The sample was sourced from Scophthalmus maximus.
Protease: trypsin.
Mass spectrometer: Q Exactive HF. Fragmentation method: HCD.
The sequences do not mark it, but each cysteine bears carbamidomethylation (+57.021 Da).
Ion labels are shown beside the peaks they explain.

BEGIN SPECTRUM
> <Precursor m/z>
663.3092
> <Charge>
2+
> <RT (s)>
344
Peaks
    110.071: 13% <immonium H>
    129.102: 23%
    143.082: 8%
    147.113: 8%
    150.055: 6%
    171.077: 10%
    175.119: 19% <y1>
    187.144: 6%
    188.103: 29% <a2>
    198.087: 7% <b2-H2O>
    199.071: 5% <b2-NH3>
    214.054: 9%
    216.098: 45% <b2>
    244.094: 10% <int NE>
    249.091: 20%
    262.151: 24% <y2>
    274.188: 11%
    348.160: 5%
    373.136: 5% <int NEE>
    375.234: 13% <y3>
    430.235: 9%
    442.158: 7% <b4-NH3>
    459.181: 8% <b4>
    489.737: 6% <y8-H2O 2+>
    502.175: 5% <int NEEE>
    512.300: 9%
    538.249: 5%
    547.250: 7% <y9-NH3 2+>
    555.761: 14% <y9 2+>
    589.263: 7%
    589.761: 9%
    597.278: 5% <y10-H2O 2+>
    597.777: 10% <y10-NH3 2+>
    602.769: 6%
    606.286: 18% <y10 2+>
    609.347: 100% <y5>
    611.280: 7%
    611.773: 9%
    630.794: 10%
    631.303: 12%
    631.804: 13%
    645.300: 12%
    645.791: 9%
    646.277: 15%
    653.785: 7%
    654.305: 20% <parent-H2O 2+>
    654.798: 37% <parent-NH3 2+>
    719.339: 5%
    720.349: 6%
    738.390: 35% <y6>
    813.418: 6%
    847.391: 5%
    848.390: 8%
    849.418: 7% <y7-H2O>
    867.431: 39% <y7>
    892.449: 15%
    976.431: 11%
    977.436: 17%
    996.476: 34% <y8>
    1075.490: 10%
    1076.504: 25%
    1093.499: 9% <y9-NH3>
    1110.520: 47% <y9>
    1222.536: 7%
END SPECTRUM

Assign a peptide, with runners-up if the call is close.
{"NTNEEEPHLSR": 0.99}
Further peaks fit a co-eluting peptide: TM(ox)VEQNTDDVR (2+), giving b2 249.091, y2 274.188, b3 348.160, y7 847.391, y8 976.431, y10 1222.536